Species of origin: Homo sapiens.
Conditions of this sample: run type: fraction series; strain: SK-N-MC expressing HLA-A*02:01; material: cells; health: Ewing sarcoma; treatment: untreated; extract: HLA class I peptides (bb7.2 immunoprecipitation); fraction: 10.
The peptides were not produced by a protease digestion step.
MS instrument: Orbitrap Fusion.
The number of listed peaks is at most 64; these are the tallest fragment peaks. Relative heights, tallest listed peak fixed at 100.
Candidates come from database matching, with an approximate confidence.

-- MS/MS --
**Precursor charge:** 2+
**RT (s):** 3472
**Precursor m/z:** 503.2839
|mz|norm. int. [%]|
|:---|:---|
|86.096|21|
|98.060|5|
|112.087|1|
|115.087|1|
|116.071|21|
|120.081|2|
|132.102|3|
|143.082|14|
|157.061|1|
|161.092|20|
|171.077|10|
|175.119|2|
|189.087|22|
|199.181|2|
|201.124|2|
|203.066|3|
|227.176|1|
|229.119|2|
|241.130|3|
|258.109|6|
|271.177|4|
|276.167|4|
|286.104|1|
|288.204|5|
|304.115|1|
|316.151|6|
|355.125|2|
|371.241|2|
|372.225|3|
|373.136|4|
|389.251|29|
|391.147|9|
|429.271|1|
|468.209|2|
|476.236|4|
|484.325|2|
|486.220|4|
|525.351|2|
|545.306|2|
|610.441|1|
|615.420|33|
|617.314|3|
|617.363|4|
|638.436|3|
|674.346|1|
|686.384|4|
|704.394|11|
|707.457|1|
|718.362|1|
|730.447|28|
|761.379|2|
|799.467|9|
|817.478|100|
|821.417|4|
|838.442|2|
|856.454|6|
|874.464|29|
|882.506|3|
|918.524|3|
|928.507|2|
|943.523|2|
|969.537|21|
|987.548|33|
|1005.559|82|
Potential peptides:
* STSDIITRI (prob. 0.99)
PTMs: none; Elemental formula: C42H76N12O16; Theoretical neutral mass: 1004.5502 Da; Precursor error: +3.0 ppm; Backbone bonds with an ion: 7 of 8; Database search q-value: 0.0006; Neutral mass: 1004.553 Da; Order not fixed by the main ion series: none
Fragment matches: y1 +I (132.102), y2 +R (288.204), y3 +T (389.251), y5 +II (615.420), y6 +D (730.447), y7 +S (817.478), y8 +T (918.524), b2 +ST (189.087), b4 +SD (391.147), b6 +II (617.314), b7 +T (718.362), b8 +R (874.464), y2-NH3 (271.177), y3-H2O (371.241), y3-NH3 (372.225), y4-H2O (484.325), y7-H2O (799.467), b2-H2O (171.077), b3-H2O (258.109), b4-H2O (373.136), b5-H2O (486.220), b8-H2O (856.454), a2 (161.092), precursor (1005.559), int II-CO (199.181), int DI-CO (201.124), int SD (203.066), int II (227.176), int DI (229.119), int TSD-H2O (286.104), int TSD (304.115), int SDI (316.151), imm(L/I) (86.096), imm(R-NH3) (112.087)